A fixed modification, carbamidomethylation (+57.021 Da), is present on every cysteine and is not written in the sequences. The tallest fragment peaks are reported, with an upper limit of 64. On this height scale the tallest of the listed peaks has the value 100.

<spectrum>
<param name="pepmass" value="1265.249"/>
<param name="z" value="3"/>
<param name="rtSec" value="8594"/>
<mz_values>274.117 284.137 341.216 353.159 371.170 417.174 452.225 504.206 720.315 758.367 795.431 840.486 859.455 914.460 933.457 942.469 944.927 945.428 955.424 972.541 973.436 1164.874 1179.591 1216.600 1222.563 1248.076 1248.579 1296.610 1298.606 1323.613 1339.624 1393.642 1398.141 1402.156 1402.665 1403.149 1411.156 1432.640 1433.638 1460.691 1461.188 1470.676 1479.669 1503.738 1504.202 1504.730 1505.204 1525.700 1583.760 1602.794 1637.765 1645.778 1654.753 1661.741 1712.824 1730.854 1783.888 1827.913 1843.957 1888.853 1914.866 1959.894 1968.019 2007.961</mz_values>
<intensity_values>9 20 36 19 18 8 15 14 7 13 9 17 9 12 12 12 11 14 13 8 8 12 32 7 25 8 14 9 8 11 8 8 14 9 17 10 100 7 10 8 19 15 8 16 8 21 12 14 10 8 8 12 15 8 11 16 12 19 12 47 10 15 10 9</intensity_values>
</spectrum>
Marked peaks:
- 795.431: y7
- 1179.591: y11
- 1339.624: y12
- 1525.700: y13
- 1654.753: y14
- 1888.853: y16
- 944.927: y16++
- 1959.894: y17
- 1248.076: y22++
- 1298.606: y23++
- 1411.156: y25++
- 1460.691: y26++
- 1504.202: y27++
- 1645.778: y29++
- 417.174: b3
- 504.206: b4
- 973.436: b8
- 1402.156: y25-H2O++
- 955.424: b8-H2O
- 353.159: internal WSP-H2O
- 371.170: internal WSP
- 945.428: y16++ M+1
- 1248.579: y22++ M+1
- 1402.665: y25-H2O++ M+1
- 1461.188: y26++ M+1
Rank 1: TEWSPWSVPQTGYTTLAPHEWCPGTEGYILSSR (probable)
Mods: only the fixed ones | Molecular formula: C172H245N43O53S | Calculated monoisotopic mass: 3792.7519 Da | Cleavages seen: 14 of 32 | Protein: Cytokine receptor-like factor 3 (LOC115575493, A0A671X5X8) | Organism: Sparus aurata | Measured neutral mass: 3792.725 Da
Looks chimeric with: WALSQSNPSALRETVVEVPNITWEDIGGLDDVKR, 3+, precursor 1265.66. Ions: y8 859.455, y9 972.541, y13 1503.738, y15 1730.854, y16 1827.913

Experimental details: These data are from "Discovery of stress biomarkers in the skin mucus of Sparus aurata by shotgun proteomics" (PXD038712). Derived from Sparus aurata. Experimental condition: material: skin mucus; treatment: hypoxia. Digestion protease: trypsin. Recorded on Q Exactive.